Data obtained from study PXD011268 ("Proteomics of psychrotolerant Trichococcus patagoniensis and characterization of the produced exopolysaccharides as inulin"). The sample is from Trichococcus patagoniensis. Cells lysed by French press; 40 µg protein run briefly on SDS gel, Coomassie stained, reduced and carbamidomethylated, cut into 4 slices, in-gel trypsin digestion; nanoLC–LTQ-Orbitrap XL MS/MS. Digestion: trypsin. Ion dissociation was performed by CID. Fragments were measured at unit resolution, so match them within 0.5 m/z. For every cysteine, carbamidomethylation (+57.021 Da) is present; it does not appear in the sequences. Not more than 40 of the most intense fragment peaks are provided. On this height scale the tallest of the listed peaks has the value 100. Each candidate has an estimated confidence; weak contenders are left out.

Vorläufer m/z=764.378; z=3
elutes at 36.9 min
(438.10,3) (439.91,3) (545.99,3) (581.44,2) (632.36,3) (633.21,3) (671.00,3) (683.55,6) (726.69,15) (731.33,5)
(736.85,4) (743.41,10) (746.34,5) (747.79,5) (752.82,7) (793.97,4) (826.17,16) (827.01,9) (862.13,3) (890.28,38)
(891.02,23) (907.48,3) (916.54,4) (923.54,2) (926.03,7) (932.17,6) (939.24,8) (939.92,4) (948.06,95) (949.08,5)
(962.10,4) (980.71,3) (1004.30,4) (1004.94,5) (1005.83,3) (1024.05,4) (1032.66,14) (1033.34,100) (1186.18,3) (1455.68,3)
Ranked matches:
1. ILGIDGADAM(+15.99)SIEDVRNVACR, probability 90%
Molecular formula: C93H159N29O34S2; Calculated monoisotopic mass: 2290.1046 Da; Share of listed intensity explained: 61%; Backbone bonds with an ion: 5 of 20; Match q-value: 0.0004
Interpreted peaks:
(438.10,3)(n/a) (439.91,3)(n/a) (545.99,3)(n/a) (581.44,2)(n/a) (632.36,3)(n/a) (633.21,3)(n/a) (671.00,3)(n/a) (683.55,6)(n/a) (726.69,15)(y20³⁺) (731.33,5)(n/a)
(736.85,4)(n/a) (743.41,10)(n/a) (746.34,5)(n/a) (747.79,5)(n/a) (752.82,7)(n/a) (793.97,4)(n/a) (826.17,16)(y14²⁺ or b9) (827.01,9)(n/a) (862.13,3)(y15²⁺) (890.28,38)(y16²⁺)
(891.02,23)(n/a) (907.48,3)(n/a) (916.54,4)(n/a) (923.54,2)(n/a) (926.03,7)(n/a) (932.17,6)(n/a) (939.24,8)(n/a) (939.92,4)(n/a) (948.06,95)(y17²⁺) (949.08,5)(n/a)
(962.10,4)(n/a) (980.71,3)(n/a) (1004.30,4)(n/a) (1004.94,5)(n/a) (1005.83,3)(n/a) (1024.05,4)(y19-H2O²⁺) (1032.66,14)(n/a) (1033.34,100)(y19²⁺) (1186.18,3)(n/a) (1455.68,3)(n/a)